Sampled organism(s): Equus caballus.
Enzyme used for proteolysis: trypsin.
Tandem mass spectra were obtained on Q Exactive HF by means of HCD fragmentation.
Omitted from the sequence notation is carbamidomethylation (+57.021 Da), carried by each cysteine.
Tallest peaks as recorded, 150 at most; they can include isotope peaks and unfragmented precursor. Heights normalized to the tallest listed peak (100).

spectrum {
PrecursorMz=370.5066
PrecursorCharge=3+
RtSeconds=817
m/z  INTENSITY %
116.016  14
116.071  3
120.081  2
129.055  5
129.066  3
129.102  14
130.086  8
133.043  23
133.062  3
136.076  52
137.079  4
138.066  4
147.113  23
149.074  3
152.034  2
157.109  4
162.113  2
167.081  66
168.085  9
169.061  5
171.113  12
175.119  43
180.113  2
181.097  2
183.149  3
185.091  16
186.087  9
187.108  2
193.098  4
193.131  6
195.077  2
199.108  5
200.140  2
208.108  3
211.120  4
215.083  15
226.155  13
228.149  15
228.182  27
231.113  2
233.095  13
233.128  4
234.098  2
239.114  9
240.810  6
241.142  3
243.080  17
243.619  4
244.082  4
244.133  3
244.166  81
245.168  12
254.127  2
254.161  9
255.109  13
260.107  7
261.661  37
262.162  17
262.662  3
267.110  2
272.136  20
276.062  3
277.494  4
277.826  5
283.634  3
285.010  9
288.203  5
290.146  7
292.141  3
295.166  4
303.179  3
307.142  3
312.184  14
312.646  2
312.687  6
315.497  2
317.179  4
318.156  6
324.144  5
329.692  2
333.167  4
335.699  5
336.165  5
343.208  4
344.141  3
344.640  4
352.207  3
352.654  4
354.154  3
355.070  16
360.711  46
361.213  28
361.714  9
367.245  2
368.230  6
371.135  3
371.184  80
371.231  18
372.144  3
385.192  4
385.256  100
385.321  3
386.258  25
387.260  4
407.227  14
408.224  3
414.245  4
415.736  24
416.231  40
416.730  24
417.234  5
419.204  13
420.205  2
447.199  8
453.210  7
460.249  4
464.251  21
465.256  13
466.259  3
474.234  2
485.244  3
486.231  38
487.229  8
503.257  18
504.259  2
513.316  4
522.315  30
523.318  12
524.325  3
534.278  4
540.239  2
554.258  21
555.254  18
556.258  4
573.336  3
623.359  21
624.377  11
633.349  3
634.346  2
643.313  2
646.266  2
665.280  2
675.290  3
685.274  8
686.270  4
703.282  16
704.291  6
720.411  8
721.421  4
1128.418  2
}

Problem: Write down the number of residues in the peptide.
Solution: 9 residues.

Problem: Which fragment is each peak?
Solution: y2 = 244.17; Y immonium = 136.08; b4 = 486.23; C(cam) immonium = 133.04; y1 = 147.11; y4 = 464.25; b2 = 272.14; parent++ = 555.25; b6 = 703.28; y1-H2O = 129.10; y3 = 407.23; b2-NH3 = 255.11; y2-H2O = 226.16; y4 13C = 465.26; y2 13C = 245.17; y1-NH3 = 130.09; b4 13C = 487.23; b6-H2O = 685.27; b6 13C = 704.29; Y immonium 13C = 137.08; a3 = 343.21; b4++ = 243.62; a6 = 675.29; y4 13C2 = 466.26; b5 = 646.27; y5++ = 312.65; b2-H2O = 254.13

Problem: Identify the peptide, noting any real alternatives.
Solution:
  DRVDCGYPK: high

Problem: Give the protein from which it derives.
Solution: Trefoil factor 3 (TFF3, F7DVQ8), residues 38 to 46.

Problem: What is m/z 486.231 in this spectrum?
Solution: The ion b4 accounts for m/z 486.231: the first 4 residues (DRVD), charge 1+.

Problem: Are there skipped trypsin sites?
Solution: 1 missed, following R2.